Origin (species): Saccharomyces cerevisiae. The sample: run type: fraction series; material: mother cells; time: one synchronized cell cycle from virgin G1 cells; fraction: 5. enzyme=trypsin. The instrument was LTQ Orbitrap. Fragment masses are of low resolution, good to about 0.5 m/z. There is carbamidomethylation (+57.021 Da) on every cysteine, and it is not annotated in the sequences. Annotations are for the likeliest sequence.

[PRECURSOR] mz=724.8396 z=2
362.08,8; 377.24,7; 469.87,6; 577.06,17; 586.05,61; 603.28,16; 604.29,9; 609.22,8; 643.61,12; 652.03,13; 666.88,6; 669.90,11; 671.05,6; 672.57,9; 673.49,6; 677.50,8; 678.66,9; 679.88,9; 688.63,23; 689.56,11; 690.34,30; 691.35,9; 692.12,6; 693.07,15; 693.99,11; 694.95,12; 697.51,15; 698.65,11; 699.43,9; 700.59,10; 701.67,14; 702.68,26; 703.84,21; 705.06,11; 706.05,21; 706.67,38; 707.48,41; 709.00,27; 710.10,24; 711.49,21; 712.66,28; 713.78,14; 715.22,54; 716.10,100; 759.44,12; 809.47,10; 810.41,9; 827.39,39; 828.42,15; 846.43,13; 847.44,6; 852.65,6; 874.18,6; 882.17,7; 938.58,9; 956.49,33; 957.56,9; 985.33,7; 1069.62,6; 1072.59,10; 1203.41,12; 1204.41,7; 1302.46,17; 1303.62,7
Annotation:
377.24,y3
603.28,y5
690.34,y6
827.39,y7
956.49,y8
1069.62,y9
586.05,y10++
759.44,b6
846.43,b7
1072.59,b9
1203.41,b10
1302.46,b11
469.87,y8-H2O++
362.08,b3-H2O
716.10,precursor-H2O++
691.35,y6 M+1
828.42,y7 M+1
847.44,b7 M+1
957.56,y8 M+1
1204.41,b10 M+1
1303.62,b11 M+1
Candidate: YDTIEHSPEMVK (confidence 99%)
Mods: none | Molecular formula: C63H97N15O22S | Intensity explained: 40% | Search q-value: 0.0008 | From protein: Zinc-regulated GTPase metalloprotein activator 1 (ZNG1, P53729) | Residues: 246-257